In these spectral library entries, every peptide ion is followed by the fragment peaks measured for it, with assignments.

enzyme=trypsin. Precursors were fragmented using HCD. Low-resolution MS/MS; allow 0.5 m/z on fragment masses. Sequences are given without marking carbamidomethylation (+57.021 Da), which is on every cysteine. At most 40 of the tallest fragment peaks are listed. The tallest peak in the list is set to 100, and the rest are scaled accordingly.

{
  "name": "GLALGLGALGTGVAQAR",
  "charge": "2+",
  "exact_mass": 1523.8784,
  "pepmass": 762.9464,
  "mass": [169.11, 171.14, 187.24, 215.21, 216.13, 242.17, 337.78, 340.27, 384.28, 394.19, 412.30, 423.26, 453.34, 480.42, 483.23, 497.40, 524.29, 525.34, 551.61, 601.41, 625.50, 639.44, 653.47, 656.26, 759.56, 760.51, 848.69, 852.57, 853.65, 854.65, 872.71, 873.68, 942.57, 943.65, 944.67, 1000.66, 1001.81, 1113.94, 1170.79, 1171.80],
  "RelativeIntensity": [18, 21, 11, 27, 32, 24, 11, 12, 17, 13, 25, 12, 15, 14, 14, 14, 14, 23, 21, 18, 11, 11, 14, 16, 66, 14, 14, 19, 16, 15, 31, 13, 11, 19, 13, 100, 13, 16, 42, 19],
  "ann": ["", "b2", "", "", "", "b3", "", "", "a5", "b5-H2O", "b5", "", "", "", "", "a6", "", "b6", "", "y6", "a8", "", "b8", "", "y8", "y8 isotope", "", "", "", "", "y9", "y9 isotope", "", "y10", "y10 isotope", "y11", "y11 isotope", "y12", "y13", "y13 isotope"]
}
Match probability: 0.99

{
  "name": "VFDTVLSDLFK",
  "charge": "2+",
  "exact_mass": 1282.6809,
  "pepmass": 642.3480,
  "mass": [120.19, 123.25, 130.94, 133.10, 165.17, 169.06, 176.17, 202.36, 213.31, 219.18, 239.21, 247.23, 263.03, 267.75, 271.15, 294.20, 295.06, 345.11, 362.33, 381.06, 399.45, 413.29, 429.21, 433.27, 452.79, 457.61, 464.45, 505.07, 550.37, 589.39, 593.12, 606.46, 609.47, 624.46, 625.35, 722.50, 821.59, 1037.69, 1038.78, 1184.75],
  "RelativeIntensity": [87, 25, 21, 57, 23, 23, 19, 20, 20, 100, 46, 27, 31, 20, 22, 21, 19, 25, 18, 19, 26, 26, 55, 21, 20, 20, 20, 22, 33, 20, 21, 27, 39, 49, 24, 85, 28, 86, 43, 35],
  "ann": ["imm F", "", "", "", "", "", "", "", "", "a2", "", "b2", "", "", "", "y2", "", "", "b3", "", "", "", "", "", "", "", "", "", "", "", "y10^2+", "", "y5", "", "", "y6", "y7", "y9", "y9 isotope", "y10"]
}
Match probability: 0.99

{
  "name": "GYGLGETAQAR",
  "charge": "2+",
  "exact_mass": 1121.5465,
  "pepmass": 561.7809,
  "mass": [129.13, 130.14, 136.10, 143.17, 157.16, 171.23, 173.18, 175.13, 186.15, 187.17, 193.19, 217.23, 221.11, 244.19, 246.20, 265.18, 278.16, 289.24, 345.18, 363.30, 374.21, 427.70, 445.32, 487.43, 498.27, 546.36, 547.30, 553.01, 623.56, 658.70, 675.38, 714.55, 715.61, 732.53, 733.46, 829.59, 830.50, 845.61, 902.67, 903.75],
  "RelativeIntensity": [12, 7, 27, 20, 6, 7, 7, 17, 9, 7, 46, 13, 22, 6, 7, 7, 47, 7, 8, 13, 9, 6, 10, 6, 8, 23, 7, 11, 6, 7, 16, 10, 8, 100, 16, 8, 7, 15, 44, 15],
  "ann": ["", "", "imm Y", "", "y1-H2O", "", "", "y1", "", "", "a2", "", "b2", "", "y2", "", "b3", "", "", "a4", "y3", "", "y4", "", "", "y5", "y5 isotope", "precursor-H2O^2+", "", "", "y6", "", "", "y7", "y7 isotope", "", "", "y8", "y9", "y9 isotope"]
}
Match probability: 0.99